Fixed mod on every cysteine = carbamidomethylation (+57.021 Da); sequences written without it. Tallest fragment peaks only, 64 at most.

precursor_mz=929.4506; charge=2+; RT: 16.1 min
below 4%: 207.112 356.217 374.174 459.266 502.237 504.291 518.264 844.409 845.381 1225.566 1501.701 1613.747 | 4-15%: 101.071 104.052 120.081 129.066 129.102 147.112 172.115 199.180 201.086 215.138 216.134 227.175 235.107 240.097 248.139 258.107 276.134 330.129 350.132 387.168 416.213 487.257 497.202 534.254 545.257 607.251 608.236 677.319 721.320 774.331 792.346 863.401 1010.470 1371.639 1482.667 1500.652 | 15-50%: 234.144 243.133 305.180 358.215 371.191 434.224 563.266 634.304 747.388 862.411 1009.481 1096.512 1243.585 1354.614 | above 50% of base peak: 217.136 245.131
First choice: MLLEQFSFDIAEEASK
Estimated probability: 99%
Competing matches: none close
PTMs: none
Chemical formula: C83H128N18O28S
Monoisotopic mass: 1856.8866 Da
Error: +0.0 ppm
Bond coverage: 14 of 15
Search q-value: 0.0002
Measured neutral mass: 1856.887 Da
Order not shown by the fragments: M1-L2
What each peak is: 101.071 = imm(Q), 104.052 = imm(M), 120.081 = imm(F), 129.102 = y1-H2O, 147.112 = y1, 199.180 = int. LL-CO, 201.086 = int. AE, 207.112 = int. FS-CO, 215.138 = int. LE-CO, 216.134 = y2-H2O, 217.136 = a2, 227.175 = int. LL, 234.144 = y2, 235.107 = int. FS, 240.097 = int. EQ-H2O, 243.133 = int. LE, 245.131 = b2, 248.139 = int. QF-CO, 258.107 = int. EQ, 276.134 = int. QF, 305.180 = y3, 330.129 = int. AEE, 350.132 = int. SFD, 356.217 = int. LLE, 358.215 = b3, 371.191 = int. LEQ, 416.213 = y4-H2O, 434.224 = y4, 459.266 = a4, 487.257 = b4, 497.202 = int. FSFD, 545.257 = y5-H2O, 563.266 = y5, 634.304 = y6, 677.319 = y12-H2O 2+, 747.388 = y7, 844.409 = y8-H2O, 845.381 = y8-NH3, 862.411 = y8, 1009.481 = y9, 1096.512 = y10, 1225.566 = y11-H2O, 1243.585 = y11, 1354.614 = y12-NH3, 1371.639 = y12, 1482.667 = y13-H2O

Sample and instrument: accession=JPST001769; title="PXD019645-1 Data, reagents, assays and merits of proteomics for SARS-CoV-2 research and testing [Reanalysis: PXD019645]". Enzymatic digestion was performed using trypsin. The measurements were made on Orbitrap Fusion Lumos.